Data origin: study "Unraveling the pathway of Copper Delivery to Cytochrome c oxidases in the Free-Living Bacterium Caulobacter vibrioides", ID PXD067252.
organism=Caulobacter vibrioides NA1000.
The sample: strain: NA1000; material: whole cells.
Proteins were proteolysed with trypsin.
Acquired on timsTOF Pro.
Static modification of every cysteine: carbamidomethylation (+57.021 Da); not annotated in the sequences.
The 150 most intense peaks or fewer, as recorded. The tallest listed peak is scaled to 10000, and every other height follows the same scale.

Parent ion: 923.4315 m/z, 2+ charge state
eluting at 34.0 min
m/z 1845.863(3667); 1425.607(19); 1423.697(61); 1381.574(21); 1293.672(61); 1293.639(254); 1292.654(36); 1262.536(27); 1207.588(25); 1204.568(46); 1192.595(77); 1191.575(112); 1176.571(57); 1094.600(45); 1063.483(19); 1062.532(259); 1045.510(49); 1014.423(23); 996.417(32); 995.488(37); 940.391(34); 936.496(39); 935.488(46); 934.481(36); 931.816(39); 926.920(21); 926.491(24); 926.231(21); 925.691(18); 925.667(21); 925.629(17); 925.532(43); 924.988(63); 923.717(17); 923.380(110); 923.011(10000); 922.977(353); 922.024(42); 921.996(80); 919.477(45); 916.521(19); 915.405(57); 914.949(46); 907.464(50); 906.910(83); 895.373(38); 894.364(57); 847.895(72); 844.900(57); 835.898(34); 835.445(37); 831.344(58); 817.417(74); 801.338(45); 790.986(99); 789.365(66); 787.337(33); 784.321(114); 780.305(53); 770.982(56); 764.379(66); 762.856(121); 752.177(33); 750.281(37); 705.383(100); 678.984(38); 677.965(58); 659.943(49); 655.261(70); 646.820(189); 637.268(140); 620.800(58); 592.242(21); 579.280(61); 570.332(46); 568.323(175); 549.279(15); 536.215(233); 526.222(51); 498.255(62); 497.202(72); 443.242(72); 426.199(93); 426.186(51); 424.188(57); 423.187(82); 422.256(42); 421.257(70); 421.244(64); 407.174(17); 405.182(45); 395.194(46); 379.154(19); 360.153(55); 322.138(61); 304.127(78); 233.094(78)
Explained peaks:
m/z 1845.863: precursor
m/z 1062.532: y8
m/z 536.215: b5-H2O
m/z 646.820: y10^2
m/z 568.323: y4
m/z 637.268: b6-H2O
m/z 762.856: y12^2
m/z 784.321: b7
m/z 1191.575: y9
m/z 705.383: y5
m/z 423.187: b4
m/z 304.127: b3-H2O
m/z 497.202: internal YTMT
m/z 421.257: y3
m/z 655.261: b6
m/z 322.138: b3
m/z 1423.697: y11
m/z 894.364: b8-H2O
m/z 1045.510: y8-NH3
m/z 395.194: a4
m/z 405.182: b4-H2O
m/z 895.373: b8-H2O 13C
m/z 934.481: y7
m/z 1292.654: y10
m/z 835.898: y13-NH3^2
m/z 1425.607: b12
Best hit: TGYTMTEQTQHFFVR - secure
Modifications: none | Precursor mass error: -1.7 ppm | Matched intensity: 30% | Cleavages seen: 9 of 14 | Taxon: Caulobacter vibrioides | Order taken from the database: T1-Y3, T9-Q10, F13-R15